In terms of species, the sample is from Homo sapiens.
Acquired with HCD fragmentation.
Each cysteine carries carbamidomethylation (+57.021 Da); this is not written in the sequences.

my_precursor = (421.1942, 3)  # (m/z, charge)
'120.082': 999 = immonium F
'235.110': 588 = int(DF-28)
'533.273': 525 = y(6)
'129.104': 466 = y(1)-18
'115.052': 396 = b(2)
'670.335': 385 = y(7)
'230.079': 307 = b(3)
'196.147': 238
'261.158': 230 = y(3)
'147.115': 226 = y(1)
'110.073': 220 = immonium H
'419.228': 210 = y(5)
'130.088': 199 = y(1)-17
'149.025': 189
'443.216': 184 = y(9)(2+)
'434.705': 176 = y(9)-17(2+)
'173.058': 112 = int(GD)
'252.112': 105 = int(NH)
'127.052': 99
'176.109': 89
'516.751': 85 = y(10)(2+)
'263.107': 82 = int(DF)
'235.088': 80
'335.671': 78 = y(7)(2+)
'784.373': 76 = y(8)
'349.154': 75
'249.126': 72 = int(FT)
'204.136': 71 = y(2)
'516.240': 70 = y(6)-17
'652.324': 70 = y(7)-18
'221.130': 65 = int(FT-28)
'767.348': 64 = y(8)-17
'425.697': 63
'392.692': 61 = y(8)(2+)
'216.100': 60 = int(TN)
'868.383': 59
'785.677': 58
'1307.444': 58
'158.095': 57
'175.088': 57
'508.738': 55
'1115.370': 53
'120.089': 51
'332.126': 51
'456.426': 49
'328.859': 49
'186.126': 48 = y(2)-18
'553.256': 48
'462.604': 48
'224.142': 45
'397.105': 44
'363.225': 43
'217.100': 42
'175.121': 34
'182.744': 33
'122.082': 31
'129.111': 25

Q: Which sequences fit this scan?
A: GGDFTNHNGTGGK
Chance of being right: 0.99

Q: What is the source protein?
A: Peptidyl-prolyl cis-trans isomerase E (PPIE, Q9UNP9), residues 200 to 212.

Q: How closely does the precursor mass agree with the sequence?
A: Theoretical m/z 421.1901; mass error +9.8 ppm.

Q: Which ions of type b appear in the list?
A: b2 and b3.